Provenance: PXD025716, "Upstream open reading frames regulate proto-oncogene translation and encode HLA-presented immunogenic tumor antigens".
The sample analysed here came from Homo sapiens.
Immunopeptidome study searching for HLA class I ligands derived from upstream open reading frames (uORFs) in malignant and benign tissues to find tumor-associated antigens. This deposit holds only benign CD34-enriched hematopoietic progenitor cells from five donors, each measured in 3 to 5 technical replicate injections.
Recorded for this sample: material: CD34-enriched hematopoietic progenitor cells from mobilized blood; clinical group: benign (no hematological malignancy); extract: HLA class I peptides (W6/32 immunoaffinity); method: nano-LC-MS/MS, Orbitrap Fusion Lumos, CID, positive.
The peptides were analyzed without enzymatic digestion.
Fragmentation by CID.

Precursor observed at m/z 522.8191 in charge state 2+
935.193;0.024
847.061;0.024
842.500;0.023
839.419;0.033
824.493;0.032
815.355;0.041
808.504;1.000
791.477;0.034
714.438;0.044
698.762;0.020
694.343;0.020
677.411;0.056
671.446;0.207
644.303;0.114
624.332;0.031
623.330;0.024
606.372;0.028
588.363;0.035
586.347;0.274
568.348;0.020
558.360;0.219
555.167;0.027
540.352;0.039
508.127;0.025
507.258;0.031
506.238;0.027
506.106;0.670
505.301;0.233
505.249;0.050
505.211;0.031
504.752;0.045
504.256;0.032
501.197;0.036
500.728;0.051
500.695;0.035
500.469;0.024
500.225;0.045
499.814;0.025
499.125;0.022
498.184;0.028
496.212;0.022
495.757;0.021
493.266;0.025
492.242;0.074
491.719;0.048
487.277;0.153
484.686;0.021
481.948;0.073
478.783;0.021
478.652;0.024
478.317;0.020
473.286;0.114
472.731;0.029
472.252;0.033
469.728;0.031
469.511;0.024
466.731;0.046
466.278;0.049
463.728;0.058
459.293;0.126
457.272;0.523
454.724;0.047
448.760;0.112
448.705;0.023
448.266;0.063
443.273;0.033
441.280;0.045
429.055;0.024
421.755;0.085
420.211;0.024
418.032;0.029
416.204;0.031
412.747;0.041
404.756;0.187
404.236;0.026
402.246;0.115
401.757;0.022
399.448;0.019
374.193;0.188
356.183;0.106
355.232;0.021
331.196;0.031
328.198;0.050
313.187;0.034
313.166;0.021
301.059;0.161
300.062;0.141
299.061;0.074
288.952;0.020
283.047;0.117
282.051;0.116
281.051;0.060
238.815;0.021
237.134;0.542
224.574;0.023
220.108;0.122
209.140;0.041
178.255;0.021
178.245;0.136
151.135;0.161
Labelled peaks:
209.14 → a2
237.13 → b2
313.19 → y3-18
328.20 → int KQA
331.20 → y3
356.18 → b3-18
374.19 → b3
404.76 → y7^2
412.75 → b7-18^2
421.76 → b7^2
441.28 → y4-18
448.27 → b8-18^2
448.76 → b8-17^2
457.27 → b8^2
459.29 → y4
473.29 → y8^2
478.32 → int HIVK
487.28 → b4
558.36 → y5
586.35 → b5
671.45 → y6
714.44 → b6
791.48 → y7-17
808.50 → y7
824.49 → b7-18
842.50 → b7
Candidate: VHHIVKQAL
Certainty: 99%
Modified residues: none
Elemental formula: C48H81N15O11
Calculated mass: 1043.6240 Da
Error: -0.3 ppm
Intensity explained: 51%
Bonds covered: 8 of 8
From protein: SUN domain-containing protein 2 (SUN2, Q9UH99)
Location: 528-536
Residues the ladder does not order: none